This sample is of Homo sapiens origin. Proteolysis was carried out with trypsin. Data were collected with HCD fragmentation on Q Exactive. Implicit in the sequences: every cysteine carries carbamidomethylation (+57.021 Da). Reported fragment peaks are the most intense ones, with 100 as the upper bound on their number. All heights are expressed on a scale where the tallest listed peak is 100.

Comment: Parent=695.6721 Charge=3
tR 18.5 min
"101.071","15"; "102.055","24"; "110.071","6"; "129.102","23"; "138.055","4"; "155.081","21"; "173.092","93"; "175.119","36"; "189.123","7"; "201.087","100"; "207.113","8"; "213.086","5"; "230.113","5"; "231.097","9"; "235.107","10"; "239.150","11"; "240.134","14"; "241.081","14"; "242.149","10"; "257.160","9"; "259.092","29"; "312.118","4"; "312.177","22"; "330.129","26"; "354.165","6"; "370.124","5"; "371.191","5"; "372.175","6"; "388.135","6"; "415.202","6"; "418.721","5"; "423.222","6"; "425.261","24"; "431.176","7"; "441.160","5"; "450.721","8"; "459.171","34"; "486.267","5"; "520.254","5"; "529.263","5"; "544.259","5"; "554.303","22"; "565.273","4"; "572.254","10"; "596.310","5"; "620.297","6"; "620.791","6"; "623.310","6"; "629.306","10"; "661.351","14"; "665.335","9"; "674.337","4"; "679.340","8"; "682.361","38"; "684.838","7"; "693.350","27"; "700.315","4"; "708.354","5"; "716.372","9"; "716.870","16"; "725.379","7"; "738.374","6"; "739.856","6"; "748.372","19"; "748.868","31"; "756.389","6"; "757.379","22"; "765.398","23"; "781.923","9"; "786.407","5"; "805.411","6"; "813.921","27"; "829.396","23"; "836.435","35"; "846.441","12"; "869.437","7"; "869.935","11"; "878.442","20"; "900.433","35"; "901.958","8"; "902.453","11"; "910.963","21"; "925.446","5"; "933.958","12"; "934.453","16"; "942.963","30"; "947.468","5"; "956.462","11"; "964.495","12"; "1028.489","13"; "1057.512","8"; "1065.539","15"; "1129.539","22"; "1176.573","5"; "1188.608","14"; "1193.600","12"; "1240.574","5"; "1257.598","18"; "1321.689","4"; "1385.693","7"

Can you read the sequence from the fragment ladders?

The neutral mass is 2083.994 Da for the 3+ precursor at m/z 695.6721.

y series from the C-terminal end, starting value H2O + H+ (19.018):
y1 175.119: +156.101 = R
y2 312.177: +137.058 = H
y3 425.261: +113.084 = L/I
y4 554.303: +129.042 = E
y5 682.361: +128.058 = Q
y6 829.396: +147.035 = M(+15.99)
y7 900.433: +71.037 = A
y8 1028.489: +128.056 = Q
y9 1129.539: +101.050 = T
y10 1257.598: +128.059 = Q
y11 1385.693: +128.095 = K
Remainder from the last y ion to MH+: 699.31 = a gap that this step does not resolve

Reading the b ions from the N-terminus, with a proton (1.007) as the start:
b2 201.087: +200.080 = tentatively A + E, order unknown
b3 330.129: +129.042 = E
b4 459.171: +129.042 = E
b5 572.254: +113.083 = L/I
b6 700.315: +128.061 = Q
b8 956.462: +256.147 = tentatively K + Q, order unknown
b9 1057.512: +101.050 = T

From these steps alone: [200.080]EELQKQTQAM(+15.99)QELHR. L is written for L/I.

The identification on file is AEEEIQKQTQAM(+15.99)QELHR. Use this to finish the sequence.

- AE: calculated 200.080, observed 200.080
Whole peptide: calculated 2083.996 Da, measured 2083.994.

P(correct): 0.99
Labelled peaks: 175.119 [y1], 312.177 [y2], 425.261 [y3], 554.303 [y4], 682.361 [y5], 829.396 [y6], 415.202 [y6^2], 900.433 [y7], 450.721 [y7^2], 1028.489 [y8], 1129.539 [y9], 565.273 [y9^2], 1257.598 [y10], 629.306 [y10^2], 1385.693 [y11], 693.350 [y11^2], 757.379 [y12^2], 813.921 [y13^2], 878.442 [y14^2], 942.963 [y15^2], 201.087 [b2], 330.129 [b3], 459.171 [b4], 572.254 [b5], 700.315 [b6], 956.462 [b8], 1057.512 [b9], 529.263 [b9^2], 665.335 [y5-NH3], 765.398 [y6-CH4SO], 836.435 [y7-CH4SO], 418.721 [y7-CH4SO^2], 964.495 [y8-CH4SO], 1065.539 [y9-CH4SO], 1193.600 [y10-CH4SO], 1240.574 [y10-NH3], 620.791 [y10-NH3^2], 1321.689 [y11-CH4SO], 661.351 [y11-CH4SO^2], 684.838 [y11-NH3^2], 725.379 [y12-CH4SO^2], 748.372 [y12-H2O^2], 748.868 [y12-NH3^2], 781.923 [y13-CH4SO^2], 805.411 [y13-NH3^2], 846.441 [y14-CH4SO^2], 869.437 [y14-H2O^2], 869.935 [y14-NH3^2], 910.963 [y15-CH4SO^2], 933.958 [y15-H2O^2], 934.453 [y15-NH3^2], 312.118 [b3-H2O], 441.160 [b4-H2O], 520.254 [b9-H2O^2], 620.297 [b11-NH3^2], 173.092 [a2], 431.176 [a4], 544.259 [a5], 674.337 [prec-CH4SO^3], 230.113 [int. QT], 231.097 [int. EE-CO], 241.081 [int. EE-H2O], 242.149 [int. IQ], 257.160 [int. QK], 259.092 [int. EE], 354.165 [int. EEI-H2O], 370.124 [int. EEE-H2O], 371.191 [int. EIQ], 372.175 [int. EEI], 388.135 [int. EEE], 486.267 [int. QKQT], 101.071 [imm(Q)], 102.055 [imm(E)], 110.071 [imm(H)]